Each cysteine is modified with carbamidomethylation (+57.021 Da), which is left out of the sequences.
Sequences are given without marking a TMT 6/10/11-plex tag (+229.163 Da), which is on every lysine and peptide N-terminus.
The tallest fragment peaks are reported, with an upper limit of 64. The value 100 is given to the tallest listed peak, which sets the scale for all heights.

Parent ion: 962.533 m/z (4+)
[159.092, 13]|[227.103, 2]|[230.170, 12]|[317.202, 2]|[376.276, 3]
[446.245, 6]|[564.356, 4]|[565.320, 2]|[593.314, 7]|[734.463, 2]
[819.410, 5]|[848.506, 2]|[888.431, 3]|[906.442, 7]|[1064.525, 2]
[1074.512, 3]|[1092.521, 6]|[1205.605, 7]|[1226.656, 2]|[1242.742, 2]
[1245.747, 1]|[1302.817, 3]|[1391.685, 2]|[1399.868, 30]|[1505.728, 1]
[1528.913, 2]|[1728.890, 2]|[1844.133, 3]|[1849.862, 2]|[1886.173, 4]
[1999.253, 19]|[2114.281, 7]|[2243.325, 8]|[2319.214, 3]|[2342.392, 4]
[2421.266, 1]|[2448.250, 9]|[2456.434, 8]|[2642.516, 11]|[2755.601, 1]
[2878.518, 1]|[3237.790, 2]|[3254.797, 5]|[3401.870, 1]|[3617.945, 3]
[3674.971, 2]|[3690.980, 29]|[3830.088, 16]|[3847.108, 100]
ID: SEFPESWLWNVEDLKEPPKNGISTK, 99%
Modifications: only the fixed ones
Molecular formula: C166[13C]16H280N36[15N]4O50
Calculated mass: 3846.1015 Da
Intensity explained: 83%
Cleavages seen: 20 of 24
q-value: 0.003
Source protein: Complement C3 (C3, P01024)
Protein positions: 765-789
Measured neutral mass: 3846.103 Da
Order taken from the database: P4-E5, P18-K19, G21-I22, S23-T24
Interpreted peaks: {"immonium W": 159.092, "int(PE)": 227.103, "intact tag": 230.170, "b1": 317.202, "y1": 376.276, "b2": 446.245, "y3": 564.356, "a3": 565.320, "b3": 593.314, "y5": 734.463, "b5": 819.410, "y6": 848.506, "b6-H2O": 888.431, "b6": 906.442, "a7": 1064.525, "b7-H2O": 1074.512, "b7": 1092.521, "b8": 1205.605, "y8": 1302.817, "b9": 1391.685, "y9": 1399.868, "b10": 1505.728, "y10": 1528.913, "y11": 1886.173, "y12": 1999.253, "y13": 2114.281, "y14": 2243.325, "b15": 2319.214, "y15": 2342.392, "b16": 2448.250, "y16": 2456.434, "y17": 2642.516, "y18": 2755.601, "y22-NH3": 3237.790, "y22": 3254.797, "y23": 3401.870, "p": 3847.108}

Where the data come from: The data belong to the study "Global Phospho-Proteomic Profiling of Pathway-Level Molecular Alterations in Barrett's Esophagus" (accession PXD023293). The analysed material came from Homo sapiens. Sample conditions: material: esophageal biopsy; multiplexed: Barrett's esophagus, paired adjacent normal and non-Barrett's control biopsies. Proteolysis was carried out with trypsin. Instrument: Q Exactive HF-X. Where isotope peaks gave a fragment's charge, it was converted to its singly charged m/z.